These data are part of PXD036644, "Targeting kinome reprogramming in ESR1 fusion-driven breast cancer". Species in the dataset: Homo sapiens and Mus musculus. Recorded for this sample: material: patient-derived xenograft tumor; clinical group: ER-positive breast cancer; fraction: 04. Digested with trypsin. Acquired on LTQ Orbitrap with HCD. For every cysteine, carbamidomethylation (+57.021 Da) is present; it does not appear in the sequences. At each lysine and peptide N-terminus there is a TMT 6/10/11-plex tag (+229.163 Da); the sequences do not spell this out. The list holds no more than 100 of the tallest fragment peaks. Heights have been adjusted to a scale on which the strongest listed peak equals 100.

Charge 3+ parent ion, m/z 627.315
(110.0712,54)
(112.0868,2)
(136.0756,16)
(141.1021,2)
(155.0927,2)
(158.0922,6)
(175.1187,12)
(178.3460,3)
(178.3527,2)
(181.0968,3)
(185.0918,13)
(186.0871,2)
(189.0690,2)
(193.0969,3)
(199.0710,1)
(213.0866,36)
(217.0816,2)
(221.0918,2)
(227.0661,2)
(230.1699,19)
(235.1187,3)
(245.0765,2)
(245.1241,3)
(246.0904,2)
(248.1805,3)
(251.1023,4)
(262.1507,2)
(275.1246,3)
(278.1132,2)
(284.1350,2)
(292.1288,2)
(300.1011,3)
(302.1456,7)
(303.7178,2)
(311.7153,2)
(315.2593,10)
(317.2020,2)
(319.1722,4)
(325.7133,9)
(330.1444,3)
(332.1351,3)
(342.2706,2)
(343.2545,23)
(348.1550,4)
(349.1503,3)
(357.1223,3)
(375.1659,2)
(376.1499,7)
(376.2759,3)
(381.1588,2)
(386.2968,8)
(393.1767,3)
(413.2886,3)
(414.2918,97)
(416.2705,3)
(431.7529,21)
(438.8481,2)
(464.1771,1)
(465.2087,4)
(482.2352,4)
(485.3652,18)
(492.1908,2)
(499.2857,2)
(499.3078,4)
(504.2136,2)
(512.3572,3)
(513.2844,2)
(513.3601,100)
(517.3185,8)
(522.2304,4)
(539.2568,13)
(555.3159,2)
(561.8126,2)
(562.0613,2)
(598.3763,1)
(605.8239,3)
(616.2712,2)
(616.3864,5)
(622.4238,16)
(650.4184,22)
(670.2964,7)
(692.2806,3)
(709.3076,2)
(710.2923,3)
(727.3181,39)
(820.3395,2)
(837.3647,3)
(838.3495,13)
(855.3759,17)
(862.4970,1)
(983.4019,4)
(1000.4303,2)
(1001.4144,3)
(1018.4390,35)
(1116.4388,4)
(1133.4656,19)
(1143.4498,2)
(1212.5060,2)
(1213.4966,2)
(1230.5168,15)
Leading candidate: IAVHPDYQGMGYGSR
Estimated probability: 0.99
Modifications: only the fixed ones
Formula: C80[13C]4H127N22[15N]O24S
Calculated monoisotopic mass: 1878.9250 Da
Explained intensity: 86%
Cleavages seen: 14 of 14
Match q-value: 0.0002
Observed mass: 1878.923 Da
Stretches of unproven order: none
Peak identities:
ion	m/z
imm(H)	110.07
imm(R-NH3)	112.09
imm(Y)	136.08
y1-NH3	158.09
y1	175.12
PD-CO internal	185.09
QG internal	186.09
GM internal	189.07
GY-CO internal	193.10
PD internal	213.09
GY internal	221.09
intact tag	230.17
HP internal	235.12
y2-NH3	245.12
GMG internal	246.09
y2	262.15
GYG internal	278.11
YQ internal	292.13
y3-NH3	302.15
a1	315.26
y3	319.17
b4^2	325.71
b1	343.25
YQG internal	349.15
PDY internal	376.15
a2	386.30
b2	414.29
b6^2	431.75
DYQG internal	464.18
y4-NH3	465.21
y4	482.24
a3	485.37
b7^2	513.28
b3	513.36
y5-NH3	522.23
y5	539.26
b9^2	605.82
a4	622.42
b4	650.42
y6	670.30
y7-H2O	709.31
y7-NH3	710.29
y7	727.32
y8-H2O	837.36
y8-NH3	838.35
y8	855.38
b6	862.50
y9-H2O	1000.43
y9-NH3	1001.41
y9	1018.44
y10-NH3	1116.44
y10	1133.47
y11-H2O	1212.51
y11-NH3	1213.50
y11	1230.52